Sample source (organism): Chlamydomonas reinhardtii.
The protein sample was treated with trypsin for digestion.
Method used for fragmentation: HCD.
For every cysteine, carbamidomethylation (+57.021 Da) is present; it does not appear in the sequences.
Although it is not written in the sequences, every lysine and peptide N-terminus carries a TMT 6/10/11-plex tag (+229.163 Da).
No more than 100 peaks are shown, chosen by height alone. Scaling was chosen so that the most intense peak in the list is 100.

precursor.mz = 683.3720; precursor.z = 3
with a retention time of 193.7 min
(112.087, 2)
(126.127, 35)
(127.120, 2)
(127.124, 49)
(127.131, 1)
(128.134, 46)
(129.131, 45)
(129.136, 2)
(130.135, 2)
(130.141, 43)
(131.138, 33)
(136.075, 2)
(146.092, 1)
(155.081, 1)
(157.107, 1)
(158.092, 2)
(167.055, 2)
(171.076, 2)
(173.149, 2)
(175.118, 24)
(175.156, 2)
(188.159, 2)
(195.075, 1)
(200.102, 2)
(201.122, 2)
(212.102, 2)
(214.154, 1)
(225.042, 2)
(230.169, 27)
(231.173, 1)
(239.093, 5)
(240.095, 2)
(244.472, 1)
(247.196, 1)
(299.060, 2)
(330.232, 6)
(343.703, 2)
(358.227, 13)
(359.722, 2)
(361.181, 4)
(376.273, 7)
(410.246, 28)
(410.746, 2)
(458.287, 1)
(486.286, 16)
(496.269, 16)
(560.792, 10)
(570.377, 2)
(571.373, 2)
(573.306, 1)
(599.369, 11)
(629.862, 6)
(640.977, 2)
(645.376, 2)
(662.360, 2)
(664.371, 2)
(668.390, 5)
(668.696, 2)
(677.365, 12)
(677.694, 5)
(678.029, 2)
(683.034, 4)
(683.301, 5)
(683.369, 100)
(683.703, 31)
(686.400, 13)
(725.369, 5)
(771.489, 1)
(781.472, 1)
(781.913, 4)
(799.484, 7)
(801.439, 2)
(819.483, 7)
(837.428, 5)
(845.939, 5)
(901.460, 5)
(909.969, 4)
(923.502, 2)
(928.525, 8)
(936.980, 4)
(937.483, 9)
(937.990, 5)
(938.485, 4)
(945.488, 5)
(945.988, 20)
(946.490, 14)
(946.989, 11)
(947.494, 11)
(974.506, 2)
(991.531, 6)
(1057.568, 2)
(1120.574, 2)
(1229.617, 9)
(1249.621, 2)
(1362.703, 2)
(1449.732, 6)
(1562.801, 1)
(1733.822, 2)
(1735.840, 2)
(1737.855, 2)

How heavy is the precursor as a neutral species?
(m/z − 1.00728) × 3 = 2047.094 Da.

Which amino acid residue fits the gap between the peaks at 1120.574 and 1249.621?
The two peaks differ by 129.047; this matches glutamate (E), residue mass 129.043.

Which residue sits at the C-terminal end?
It is arginine (R).

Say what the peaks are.
immonium R-NH3 112.09
tag reporter 126.13
tag reporter 127.12
tag reporter 127.12
tag reporter 127.13
tag reporter 128.13
tag reporter 129.13
tag reporter 129.14
tag reporter 130.14
tag reporter 130.14
tag reporter 131.14
y1-H2O+ 157.11
y1-NH3+ 158.09
y1+ 175.12
internal-LS 201.12
cleaved tag 230.17
cleaved tag isotope 231.17
a1+ 330.23
b1+ 358.23
y4++ 359.72
y3+ 361.18
y5++ 410.25
y5++ isotope 410.75
a2+ 458.29
b2+ 486.29
y7++ 496.27
y8++ 560.79
a3+ 571.37
b3+ 599.37
internal-TKGE 645.38
b4-H2O+ 668.39
precursor-H2O+++ 677.37
precursor-H2O+++ isotope 677.69
precursor-H2O+++ 2nd isotope 678.03
precursor+++ 683.37
precursor+++ isotope 683.70
b4+ 686.40
y11++ 725.37
a5+ 771.49
b5-H2O+ 781.47
y12++ 781.91
b5+ 799.48
y5+ 819.48
y13-NH3++ 837.43
y13++ 845.94
b6+ 928.53
y7-NH3+ 974.51
y7+ 991.53
b7+ 1057.57
y8+ 1120.57
b9+ 1229.62
y9+ 1249.62
y10+ 1362.70
y11+ 1449.73
y12+ 1562.80

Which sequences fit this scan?
1. QQLSLEEGDTKGER	99%

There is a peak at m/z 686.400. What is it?
Peak m/z 686.400 -> b4+: the first 4 residues (QQLS), charge 1+.